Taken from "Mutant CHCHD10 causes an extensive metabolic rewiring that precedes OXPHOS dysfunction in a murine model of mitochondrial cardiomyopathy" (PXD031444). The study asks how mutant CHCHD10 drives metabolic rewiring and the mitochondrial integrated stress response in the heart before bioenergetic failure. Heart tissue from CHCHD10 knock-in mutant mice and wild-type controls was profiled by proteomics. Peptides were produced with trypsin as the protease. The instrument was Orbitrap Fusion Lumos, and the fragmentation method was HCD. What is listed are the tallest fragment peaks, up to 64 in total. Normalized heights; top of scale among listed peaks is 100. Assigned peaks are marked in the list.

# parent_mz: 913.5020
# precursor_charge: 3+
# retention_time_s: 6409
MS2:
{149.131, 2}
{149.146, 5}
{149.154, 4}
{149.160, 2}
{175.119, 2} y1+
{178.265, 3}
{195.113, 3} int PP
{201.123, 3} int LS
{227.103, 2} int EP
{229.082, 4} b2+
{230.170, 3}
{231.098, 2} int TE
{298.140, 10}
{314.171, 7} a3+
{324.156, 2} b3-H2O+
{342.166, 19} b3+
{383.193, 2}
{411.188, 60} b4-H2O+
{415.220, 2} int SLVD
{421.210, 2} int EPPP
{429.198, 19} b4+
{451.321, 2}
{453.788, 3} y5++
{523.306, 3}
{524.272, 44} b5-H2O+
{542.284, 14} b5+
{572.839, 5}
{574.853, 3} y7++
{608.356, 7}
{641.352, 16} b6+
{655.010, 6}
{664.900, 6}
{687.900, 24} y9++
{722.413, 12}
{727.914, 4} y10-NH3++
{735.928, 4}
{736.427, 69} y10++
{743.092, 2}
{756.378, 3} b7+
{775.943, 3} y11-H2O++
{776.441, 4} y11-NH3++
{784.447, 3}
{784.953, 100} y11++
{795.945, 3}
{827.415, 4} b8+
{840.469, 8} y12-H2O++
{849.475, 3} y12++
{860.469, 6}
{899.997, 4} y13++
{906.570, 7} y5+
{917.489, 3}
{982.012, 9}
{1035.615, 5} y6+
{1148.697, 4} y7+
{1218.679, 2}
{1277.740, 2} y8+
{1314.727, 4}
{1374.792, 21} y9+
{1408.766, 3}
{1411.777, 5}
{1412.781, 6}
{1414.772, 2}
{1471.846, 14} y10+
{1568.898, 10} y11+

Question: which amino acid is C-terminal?
Arginine [R].

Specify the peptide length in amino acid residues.
22 residues in total.

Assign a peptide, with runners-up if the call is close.
[Acetyl]-ADLSLVDALTEPPPEIEGEIK[TMTpro]R
How sure: almost certain

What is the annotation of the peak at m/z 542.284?
The signal at m/z 542.284 corresponds to b5+, namely the first 5 residues (ADLSL), charge 1+.